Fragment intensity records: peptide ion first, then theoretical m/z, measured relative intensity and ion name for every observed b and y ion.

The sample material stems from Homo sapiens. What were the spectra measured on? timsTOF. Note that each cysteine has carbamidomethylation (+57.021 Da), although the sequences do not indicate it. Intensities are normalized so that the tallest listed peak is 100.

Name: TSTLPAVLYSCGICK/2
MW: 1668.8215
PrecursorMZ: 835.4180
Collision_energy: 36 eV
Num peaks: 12
290.135 53 b3
403.219 73 b4
477.249 30 y4
571.309 55 b6
670.377 68 b7
724.312 41 y6
887.375 49 y7
1000.459 69 y8
1099.527 64 y9
1170.565 60 y10
1267.617 58 y11
1481.749 100 y13

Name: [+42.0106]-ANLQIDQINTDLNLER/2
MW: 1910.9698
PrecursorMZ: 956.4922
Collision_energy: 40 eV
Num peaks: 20
341.182 56 b3
417.246 54 y3
469.241 83 b4
531.289 46 y4
582.325 100 b5
644.373 32 y5
697.352 33 b6
759.400 44 y6
825.410 47 b7
860.447 36 y7
938.494 63 b8
974.490 44 y8
1087.574 63 y9
1215.633 30 y10
1268.612 45 b11
1330.660 36 y11
1381.696 40 b12
1443.744 40 y12
1571.802 27 y13
1608.823 33 b14